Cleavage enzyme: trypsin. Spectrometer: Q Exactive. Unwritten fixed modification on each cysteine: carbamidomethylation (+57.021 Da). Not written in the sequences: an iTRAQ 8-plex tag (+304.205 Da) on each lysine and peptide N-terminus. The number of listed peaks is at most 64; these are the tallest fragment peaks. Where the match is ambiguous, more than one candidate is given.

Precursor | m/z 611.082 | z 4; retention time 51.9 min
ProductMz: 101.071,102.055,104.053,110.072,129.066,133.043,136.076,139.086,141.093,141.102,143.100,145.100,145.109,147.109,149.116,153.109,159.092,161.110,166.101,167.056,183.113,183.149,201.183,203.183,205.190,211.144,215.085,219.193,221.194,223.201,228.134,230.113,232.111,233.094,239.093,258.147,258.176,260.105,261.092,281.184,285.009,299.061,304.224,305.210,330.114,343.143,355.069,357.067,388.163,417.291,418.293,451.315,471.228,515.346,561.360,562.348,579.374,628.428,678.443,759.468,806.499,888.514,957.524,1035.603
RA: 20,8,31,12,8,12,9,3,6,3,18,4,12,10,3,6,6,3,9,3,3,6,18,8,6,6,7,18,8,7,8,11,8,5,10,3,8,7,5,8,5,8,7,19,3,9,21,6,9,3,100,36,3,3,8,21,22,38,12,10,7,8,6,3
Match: LPLMECVQMTQQVQK
ID confidence: 0.99
Modifications: only the fixed ones; Calculated mass: 2440.3102 Da; Matched intensity: 60%; Cleavages seen: 10 of 14; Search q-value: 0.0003; From protein: ATP-dependent 6-phosphofructokinase (pfkpa, A0AA96KEF4); Observed mass: 2440.299 Da; Order not fixed by the main ion series: C6-M9, T10-Q11
Marked peaks:
mz,ion
418.29,b1+
628.43,b3+
451.32,y1+
104.05,imm(M)
579.37,y2+
562.35,y2-NH3+
101.07,imm(Q)
305.21,tag ion
678.44,y3+
133.04,imm(C(cam))
230.11,internal TQ
759.47,b4+
388.16,internal CVQ
888.51,b5+
102.06,imm(E)
228.13,internal VQ
232.11,internal CV-CO
561.36,y2-H2O+
260.11,internal CV
215.09,internal MT-H2O
806.50,y4+
211.14,internal PL
183.15,internal PL-CO
233.09,internal MT
515.35,b2+
1035.60,y6+